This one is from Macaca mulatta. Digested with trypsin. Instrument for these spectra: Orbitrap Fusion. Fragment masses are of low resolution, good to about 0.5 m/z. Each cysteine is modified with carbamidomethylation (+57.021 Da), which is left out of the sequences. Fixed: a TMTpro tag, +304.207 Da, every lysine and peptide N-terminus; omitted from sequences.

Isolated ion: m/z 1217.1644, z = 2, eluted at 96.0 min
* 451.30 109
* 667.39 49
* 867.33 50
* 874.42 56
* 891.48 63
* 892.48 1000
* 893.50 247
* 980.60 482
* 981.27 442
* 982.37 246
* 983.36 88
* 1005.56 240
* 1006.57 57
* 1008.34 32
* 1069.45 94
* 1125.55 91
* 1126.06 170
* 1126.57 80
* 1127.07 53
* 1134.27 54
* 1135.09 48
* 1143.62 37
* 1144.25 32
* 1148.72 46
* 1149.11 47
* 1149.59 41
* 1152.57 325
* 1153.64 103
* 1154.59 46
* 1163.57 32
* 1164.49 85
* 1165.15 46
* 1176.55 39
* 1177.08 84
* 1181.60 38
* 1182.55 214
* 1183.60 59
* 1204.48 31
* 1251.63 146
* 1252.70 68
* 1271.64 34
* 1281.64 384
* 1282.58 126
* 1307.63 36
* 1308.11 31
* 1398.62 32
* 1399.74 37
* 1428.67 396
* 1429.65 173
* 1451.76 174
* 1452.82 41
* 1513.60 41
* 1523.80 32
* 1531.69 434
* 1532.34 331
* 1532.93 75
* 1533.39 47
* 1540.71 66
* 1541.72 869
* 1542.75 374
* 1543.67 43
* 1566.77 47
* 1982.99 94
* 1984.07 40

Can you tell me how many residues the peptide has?
16 residues long.

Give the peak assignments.
y1 (451.30), y3 (667.39), b5 (867.33), y5-H2O (874.42), y5 (892.48), y5 M+1 (893.50), y6 (1005.56), y6 M+1 (1006.57), b7 (1069.45), y7 (1152.57), y7 M+1 (1153.64), b8-H2O (1164.49), b8 (1182.55), b8 M+1 (1183.60), y8 (1251.63), y8 M+1 (1252.70), b9 (1281.64), b9 M+1 (1282.58), b10 (1428.67), b10 M+1 (1429.65), y10 (1451.76), y10 M+1 (1452.82), b11-H2O (1523.80), b11 (1541.72), b11 M+1 (1542.75), y11 (1566.77), b15 (1982.99)

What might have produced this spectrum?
{"QGFTEDSIVFLPQTDK": 0.99}